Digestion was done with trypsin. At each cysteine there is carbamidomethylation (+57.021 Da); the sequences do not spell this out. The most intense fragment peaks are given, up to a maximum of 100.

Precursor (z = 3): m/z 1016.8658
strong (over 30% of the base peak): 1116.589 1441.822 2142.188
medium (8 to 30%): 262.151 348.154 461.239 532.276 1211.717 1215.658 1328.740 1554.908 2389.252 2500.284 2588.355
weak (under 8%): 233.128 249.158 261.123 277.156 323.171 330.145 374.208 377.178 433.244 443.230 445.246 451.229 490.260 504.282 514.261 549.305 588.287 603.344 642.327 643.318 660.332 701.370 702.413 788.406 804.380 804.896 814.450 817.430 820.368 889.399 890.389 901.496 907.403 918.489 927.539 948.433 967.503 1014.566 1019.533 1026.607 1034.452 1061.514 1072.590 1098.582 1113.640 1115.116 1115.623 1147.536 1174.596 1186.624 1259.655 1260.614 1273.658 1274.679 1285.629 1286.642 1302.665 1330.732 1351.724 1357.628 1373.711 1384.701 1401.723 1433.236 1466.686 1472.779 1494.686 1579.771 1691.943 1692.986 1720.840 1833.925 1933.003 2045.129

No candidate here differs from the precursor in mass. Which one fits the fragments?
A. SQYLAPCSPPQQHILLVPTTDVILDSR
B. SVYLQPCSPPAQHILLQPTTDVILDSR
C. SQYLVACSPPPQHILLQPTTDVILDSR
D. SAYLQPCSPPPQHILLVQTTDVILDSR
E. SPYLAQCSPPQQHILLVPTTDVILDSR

Choice E (SPYLAQCSPPQQHILLVPTTDVILDSR). Ion matches (b and y): 27 for A, 10 for B, 10 for C, 16 for D and 30 for E.

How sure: almost certain, 99%
Annotated peaks:
m/z 233.128: int PY-CO
m/z 249.158: int YL-CO
m/z 261.123: int PY
m/z 262.151: y2
m/z 277.156: int YL
m/z 323.171: int PPQ
m/z 330.145: b3-H2O
m/z 348.154: b3
m/z 374.208: int PYL
m/z 377.178: y3
m/z 433.244: a4
m/z 443.230: b4-H2O
m/z 445.246: int PYLA
m/z 451.229: y8-NH3++
m/z 461.239: b4
m/z 490.260: y4
m/z 504.282: a5
m/z 514.261: b5-H2O
m/z 532.276: b5
m/z 588.287: int PPQQH
m/z 603.344: y5
m/z 642.327: b6-H2O
m/z 660.332: b6
m/z 701.370: int PPQQHI
m/z 702.413: y6
m/z 804.380: b14++
m/z 817.430: y7
m/z 820.368: b7
m/z 907.403: b8
m/z 918.489: y8
m/z 1014.566: y18-NH3++
m/z 1019.533: y9
m/z 1098.582: y10-H2O
m/z 1115.116: y20++
m/z 1116.589: y10
m/z 1186.624: y21-NH3++
m/z 1215.658: y11
m/z 1328.740: y12
m/z 1357.628: b12
m/z 1441.822: y13
m/z 1466.686: a13
m/z 1472.779: y26-NH3++
m/z 1494.686: b13
m/z 1554.908: y14
m/z 1720.840: b15
m/z 1833.925: b16
m/z 1933.003: b17
m/z 2045.129: y18
m/z 2142.188: y19
m/z 2389.252: y21
m/z 2500.284: y22-NH3
m/z 2588.355: y23